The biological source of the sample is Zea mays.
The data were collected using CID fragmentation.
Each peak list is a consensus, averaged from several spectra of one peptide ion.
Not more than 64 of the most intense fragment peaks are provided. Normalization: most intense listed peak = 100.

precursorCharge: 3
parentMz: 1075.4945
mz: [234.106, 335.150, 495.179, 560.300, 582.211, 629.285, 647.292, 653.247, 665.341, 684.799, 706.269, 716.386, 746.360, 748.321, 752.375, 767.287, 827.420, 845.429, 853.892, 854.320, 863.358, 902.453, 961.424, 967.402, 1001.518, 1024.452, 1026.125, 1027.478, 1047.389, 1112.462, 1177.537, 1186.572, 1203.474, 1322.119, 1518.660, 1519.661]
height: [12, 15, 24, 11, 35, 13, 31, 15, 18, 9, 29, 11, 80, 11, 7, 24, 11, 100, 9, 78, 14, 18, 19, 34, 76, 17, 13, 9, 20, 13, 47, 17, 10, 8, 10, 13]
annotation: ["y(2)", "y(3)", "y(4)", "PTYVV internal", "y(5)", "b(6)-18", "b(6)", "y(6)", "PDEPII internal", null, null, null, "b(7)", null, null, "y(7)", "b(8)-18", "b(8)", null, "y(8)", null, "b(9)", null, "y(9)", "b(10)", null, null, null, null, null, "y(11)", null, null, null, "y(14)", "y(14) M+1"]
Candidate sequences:
* GDIPTYVVGVNADQYNPDEPIISNASC(+57.02)TTN [very high]
Theoretical neutral mass: 3223.4616 Da; Intensity explained: 75%; Cleavages seen: 15 of 29